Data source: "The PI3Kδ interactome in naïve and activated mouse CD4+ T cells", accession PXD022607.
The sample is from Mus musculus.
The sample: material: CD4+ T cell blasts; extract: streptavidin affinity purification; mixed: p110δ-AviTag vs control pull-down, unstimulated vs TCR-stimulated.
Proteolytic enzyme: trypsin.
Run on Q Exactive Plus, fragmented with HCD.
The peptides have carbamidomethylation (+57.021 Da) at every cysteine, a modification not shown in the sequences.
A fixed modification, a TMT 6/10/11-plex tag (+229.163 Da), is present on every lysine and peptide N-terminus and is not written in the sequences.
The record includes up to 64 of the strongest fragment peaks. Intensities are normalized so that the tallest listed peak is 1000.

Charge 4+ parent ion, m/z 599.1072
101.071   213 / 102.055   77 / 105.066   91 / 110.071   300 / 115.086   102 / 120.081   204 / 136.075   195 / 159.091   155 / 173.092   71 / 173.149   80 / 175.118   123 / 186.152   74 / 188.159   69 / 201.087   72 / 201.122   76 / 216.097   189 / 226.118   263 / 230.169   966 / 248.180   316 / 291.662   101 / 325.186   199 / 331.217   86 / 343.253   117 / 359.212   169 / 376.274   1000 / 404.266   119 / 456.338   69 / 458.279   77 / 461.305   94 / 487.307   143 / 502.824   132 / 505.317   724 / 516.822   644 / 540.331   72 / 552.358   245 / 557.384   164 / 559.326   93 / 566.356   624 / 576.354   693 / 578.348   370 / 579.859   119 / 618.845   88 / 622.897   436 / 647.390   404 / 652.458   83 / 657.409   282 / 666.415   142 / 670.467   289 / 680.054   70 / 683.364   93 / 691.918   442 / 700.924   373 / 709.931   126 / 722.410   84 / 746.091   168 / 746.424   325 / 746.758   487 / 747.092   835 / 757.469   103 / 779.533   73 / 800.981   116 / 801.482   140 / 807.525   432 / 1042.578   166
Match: ILTIHPQVLSSLSQAAEK
Reliability: almost certain
Modifications: only the fixed ones
Calculated mass: 2392.4095 Da
Intensity explained: 64%
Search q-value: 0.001
Source protein: E3 ubiquitin-protein ligase RNF213 (Rnf213, E9Q555)
Residues the ladder does not order: P6-Q7, L12-Q14
Annotated peaks: {"101.071": "imm. Q", "102.055": "imm. E", "110.071": "imm. H", "173.092": "int AE-28", "201.087": "int AE", "201.122": "int LS", "216.097": "int SQ", "226.118": "int PQ", "230.169": "tag ion", "325.186": "int PQV", "343.253": "b(1)", "376.274": "y(1)", "404.266": "b(5)(2+)", "456.338": "b(2)", "487.307": "y(2)-18", "505.317": "y(2)", "516.822": "b(7)(2+)", "557.384": "b(3)", "559.326": "y(3)-17", "566.356": "b(8)(2+)", "576.354": "y(3)", "622.897": "b(9)(2+)", "647.390": "y(4)", "652.458": "b(4)-18", "657.409": "b(10)-18(2+)", "666.415": "b(10)(2+)", "670.467": "b(4)", "700.924": "b(11)-18(2+)", "709.931": "b(11)(2+)", "757.469": "b(12)-18(2+)", "779.533": "a(5)", "800.981": "b(13)-18(2+)", "801.482": "b(13)-18(2+) isotope", "807.525": "b(5)"}